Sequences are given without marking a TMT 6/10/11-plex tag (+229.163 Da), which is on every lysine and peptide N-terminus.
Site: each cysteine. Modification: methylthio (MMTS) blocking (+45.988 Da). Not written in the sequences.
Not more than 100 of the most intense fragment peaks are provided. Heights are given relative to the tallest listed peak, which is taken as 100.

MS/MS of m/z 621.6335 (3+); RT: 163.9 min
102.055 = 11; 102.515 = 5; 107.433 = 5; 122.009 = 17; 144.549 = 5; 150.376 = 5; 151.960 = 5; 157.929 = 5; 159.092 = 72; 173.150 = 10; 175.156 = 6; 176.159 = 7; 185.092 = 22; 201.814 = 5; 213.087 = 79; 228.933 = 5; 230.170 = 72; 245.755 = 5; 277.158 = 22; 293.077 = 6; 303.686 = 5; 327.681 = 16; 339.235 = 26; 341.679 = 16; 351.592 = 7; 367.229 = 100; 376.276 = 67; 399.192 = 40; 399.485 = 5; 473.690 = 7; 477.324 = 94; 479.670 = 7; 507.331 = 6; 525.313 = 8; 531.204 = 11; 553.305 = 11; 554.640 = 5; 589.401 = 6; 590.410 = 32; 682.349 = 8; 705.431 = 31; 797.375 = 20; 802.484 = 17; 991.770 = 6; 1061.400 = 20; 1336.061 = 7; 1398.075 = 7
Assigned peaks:
376.276  y1
477.324  y2
590.410  y3
705.431  y4
802.484  y5
367.229  b1
553.305  b2
277.158  b2 2+
682.349  b3
341.679  b3 2+
797.375  b4
399.192  b4 2+
473.690  b5 2+
1061.400  b6
531.204  b6 2+
339.235  a1
525.313  a2
185.092  internal-DP-CO
213.087  internal-DP
102.055  imm. E
159.092  imm. W
230.170  whole tag
Sequence: HWEDCDPDLTK
Reliability: 99%
Modified residues: only the fixed ones
Precursor mass error: +2.3 ppm
Cleavages seen: 10 of 10
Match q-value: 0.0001
Measured neutral mass: 1861.879 Da

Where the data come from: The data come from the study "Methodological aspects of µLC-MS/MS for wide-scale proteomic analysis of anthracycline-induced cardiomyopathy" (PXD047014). The sample was taken from Oryctolagus cuniculus. Experimental condition: strain: New Zealand White; material: left ventricular myocardium; tmt channels: daunorubicin-treated and saline control, 3 animals each. The sample was digested using trypsin. Mass spectrometer Q Exactive, fragmentation HCD.